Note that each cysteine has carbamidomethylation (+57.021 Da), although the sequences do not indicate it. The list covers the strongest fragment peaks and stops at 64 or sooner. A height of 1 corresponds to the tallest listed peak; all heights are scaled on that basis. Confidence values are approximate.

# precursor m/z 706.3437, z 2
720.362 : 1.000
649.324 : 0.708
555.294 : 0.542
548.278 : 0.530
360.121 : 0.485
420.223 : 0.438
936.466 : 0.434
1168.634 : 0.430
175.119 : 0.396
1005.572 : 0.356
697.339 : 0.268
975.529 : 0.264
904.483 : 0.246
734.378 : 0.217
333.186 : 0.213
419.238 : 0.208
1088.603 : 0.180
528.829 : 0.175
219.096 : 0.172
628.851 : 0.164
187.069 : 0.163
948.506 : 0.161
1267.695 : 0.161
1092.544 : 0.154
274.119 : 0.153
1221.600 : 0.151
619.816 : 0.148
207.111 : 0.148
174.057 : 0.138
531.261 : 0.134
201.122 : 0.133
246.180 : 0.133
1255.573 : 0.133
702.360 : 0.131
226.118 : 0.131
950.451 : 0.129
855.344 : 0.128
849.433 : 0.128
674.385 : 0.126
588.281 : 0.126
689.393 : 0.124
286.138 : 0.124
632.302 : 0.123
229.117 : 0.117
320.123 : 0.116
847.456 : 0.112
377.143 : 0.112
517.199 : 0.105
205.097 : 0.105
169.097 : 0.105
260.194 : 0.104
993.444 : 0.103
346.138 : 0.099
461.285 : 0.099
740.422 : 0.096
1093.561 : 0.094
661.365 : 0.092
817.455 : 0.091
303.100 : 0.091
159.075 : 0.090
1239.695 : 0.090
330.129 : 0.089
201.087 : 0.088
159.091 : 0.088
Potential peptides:
1) [Acetyl]-MEGVSYQRFPR [very strong, 99%]
Modifications: acetylation on the N-terminus; Formula: C62H94N18O18S; Theoretical neutral mass: 1410.6714 Da; Explained intensity: 25%; Bonds covered: 5 of 10; Observed mass: 1410.673 Da; Order taken from the database: V4-R8, F9-P10
Identified fragments: 174.06 [b1], 175.12 [y1], 286.14 [int EGV], 303.10 [b2], 360.12 [b3], 419.24 [y3], 555.29 [y9^2+], 619.82 [y10^2+], 697.34 [p-H2O^2+], 849.43 [y6-NH3], 936.47 [y7-NH3], 993.44 [b8], 1221.60 [y10-NH3]

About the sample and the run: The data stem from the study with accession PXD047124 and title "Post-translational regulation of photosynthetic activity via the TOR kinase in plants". Taxonomy: Nicotiana benthamiana. Experimental condition: material: leaf. The digesting enzyme was trypsin. Measured on Q Exactive (HCD).